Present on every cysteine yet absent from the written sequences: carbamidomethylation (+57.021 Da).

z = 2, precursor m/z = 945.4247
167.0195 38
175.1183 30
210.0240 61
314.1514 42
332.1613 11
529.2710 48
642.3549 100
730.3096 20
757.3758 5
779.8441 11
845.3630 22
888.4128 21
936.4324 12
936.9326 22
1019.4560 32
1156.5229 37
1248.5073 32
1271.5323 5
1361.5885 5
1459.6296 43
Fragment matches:
- y(1) +R, 175.1183
- y(4) +PQE, 529.2710
- y(5) +L, 642.3549
- y(6) +D, 757.3758
- y(7) +M, 888.4128
- y(8) +M, 1019.4560
- y(9) +H, 1156.5229
- y(10) +D, 1271.5323
- y(12) +ST, 1459.6296
- y(12) 2+, 730.3096
- y(13) 2+ +V, 779.8441
- y(14) 2+ +M, 845.3630
- b(3) +VTM, 332.1613
- b(11), 1248.5073
- b(12) +L, 1361.5885
- b(3)-H2O, 314.1514
- p-H2O 2+, 936.4324
- p-NH3 2+, 936.9326
Likeliest peptide: VTMVSTDHMMDLPQER (strong)
Chemical formula: C77H128N22O27S3
Monoisotopic mass: 1888.8481 Da
Order taken from the database: V1-T2, S5-T6, P13-E15

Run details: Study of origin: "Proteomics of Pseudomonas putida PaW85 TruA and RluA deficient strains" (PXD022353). Organism: Pseudomonas putida KT2440. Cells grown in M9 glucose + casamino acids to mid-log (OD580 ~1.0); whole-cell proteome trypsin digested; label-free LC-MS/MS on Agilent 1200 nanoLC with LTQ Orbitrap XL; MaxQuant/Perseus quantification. Conditions of this sample: strain: PaW85 (KT2440 isogenic); material: whole cells; genotype: rluA deletion; medium: M9 glucose + casamino acids; time: mid-log phase. Proteins were subjected to digestion with trypsin. Mass spectrometer used: LTQ Orbitrap XL.